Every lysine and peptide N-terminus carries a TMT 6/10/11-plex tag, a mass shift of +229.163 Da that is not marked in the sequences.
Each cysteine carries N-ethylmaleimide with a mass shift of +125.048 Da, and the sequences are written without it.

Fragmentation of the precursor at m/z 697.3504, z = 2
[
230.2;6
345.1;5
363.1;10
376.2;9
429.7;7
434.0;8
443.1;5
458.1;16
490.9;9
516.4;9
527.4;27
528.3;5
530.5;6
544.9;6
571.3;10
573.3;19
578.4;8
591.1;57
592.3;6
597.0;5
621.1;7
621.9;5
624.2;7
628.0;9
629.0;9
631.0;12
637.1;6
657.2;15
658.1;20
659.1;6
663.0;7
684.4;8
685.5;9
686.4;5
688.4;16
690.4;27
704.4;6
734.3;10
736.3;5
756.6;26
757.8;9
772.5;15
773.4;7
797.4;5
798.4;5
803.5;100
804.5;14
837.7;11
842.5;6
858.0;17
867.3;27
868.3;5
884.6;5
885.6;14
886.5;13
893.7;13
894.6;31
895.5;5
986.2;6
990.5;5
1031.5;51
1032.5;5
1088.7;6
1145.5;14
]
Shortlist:
1. ALLYLCGGDD | 0.99
PTMs: only the fixed ones | Molecular formula: C59[13C]4H97N12[15N]O20S | Mass error: +4.6 ppm | Intensity explained: 45% | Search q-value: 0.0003 | Protein match: Annexin A2 (Anxa2, P07356) | Observed mass: 1392.686 Da | Residues the ladder does not order: A1-L3
Assigned peaks:
- 345.1: y4-H2O+
- 363.1: y4+
- 527.4: b3+
- 528.3: b3+ isotope
- 591.1: y5+
- 592.3: y5+ isotope
- 688.4: precursor-H2O++
- 690.4: b4+
- 704.4: y6+
- 803.5: b5+
- 804.5: b5+ isotope
- 867.3: y7+
- 868.3: y7+ isotope
- 1031.5: b6+
- 1032.5: b6+ isotope
- 1088.7: b7+
- 1145.5: b8+

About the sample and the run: Derived from Mus musculus. Digest: trypsin. The peptide ions were fragmented by CID; the mass spectrometer was LTQ Orbitrap Velos. Fragment masses are of low resolution, good to about 0.5 m/z.